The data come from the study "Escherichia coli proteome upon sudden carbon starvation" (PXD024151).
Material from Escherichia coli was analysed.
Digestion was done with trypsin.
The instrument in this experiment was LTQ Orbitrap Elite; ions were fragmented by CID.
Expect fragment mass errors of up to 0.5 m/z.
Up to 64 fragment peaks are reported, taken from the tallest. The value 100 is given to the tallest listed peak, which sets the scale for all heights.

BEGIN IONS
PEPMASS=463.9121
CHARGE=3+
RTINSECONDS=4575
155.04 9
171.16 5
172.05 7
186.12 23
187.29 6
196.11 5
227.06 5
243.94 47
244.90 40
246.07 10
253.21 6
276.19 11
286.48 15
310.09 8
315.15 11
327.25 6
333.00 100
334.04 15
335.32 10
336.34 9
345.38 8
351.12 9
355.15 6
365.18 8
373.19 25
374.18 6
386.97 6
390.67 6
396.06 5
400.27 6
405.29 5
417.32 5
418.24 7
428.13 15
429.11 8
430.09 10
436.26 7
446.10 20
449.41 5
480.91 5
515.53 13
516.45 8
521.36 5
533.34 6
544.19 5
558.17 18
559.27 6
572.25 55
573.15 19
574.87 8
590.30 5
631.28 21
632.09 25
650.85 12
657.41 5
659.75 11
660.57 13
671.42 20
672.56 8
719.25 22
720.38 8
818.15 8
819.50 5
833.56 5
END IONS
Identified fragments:
mz,ion
276.19,y2 +TR
333.00,y3 +G
446.10,y4 +I
572.25,y6 +GS(-h2o)
719.25,y7 +F
480.91,y9(2+) +KL
631.28,y12(2+) +DEG
659.75,y13(2+) +G
243.94,b3 +AGD
373.19,b4 +E
430.09,b5 +G
558.17,b6 +K
671.42,b7 +L
428.13,y4-H2O
355.15,b4-H2O
374.18,b4+i
559.27,b6+i
573.15,y6+i
672.56,b7+i
720.38,y7+i
Assignment: AGDEGKLFGS(-h2o)IGTR - 75%; another sequence or form - 25%
Precursor neutral mass: 1388.714 Da